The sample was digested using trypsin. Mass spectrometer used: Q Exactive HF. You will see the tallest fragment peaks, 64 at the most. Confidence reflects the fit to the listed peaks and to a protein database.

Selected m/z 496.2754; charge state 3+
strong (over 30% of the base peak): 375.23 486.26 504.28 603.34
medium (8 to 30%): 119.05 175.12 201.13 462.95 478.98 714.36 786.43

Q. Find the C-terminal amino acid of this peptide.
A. That is arginine (R).

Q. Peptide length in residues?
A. Length: 13 residues.

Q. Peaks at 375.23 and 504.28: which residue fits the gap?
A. Observed difference: 129.05. Matching residue: glutamate (E). Residue mass: 129.04.

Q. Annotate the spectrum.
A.
- y1 +R, 175.12
- y3 +SL, 375.23
- y4 +E, 504.28
- y5 +V, 603.34
- b4, 486.26
- b6 +ID, 714.36

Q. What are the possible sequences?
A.
  KEDIIDAVVESLR [firm, 99%]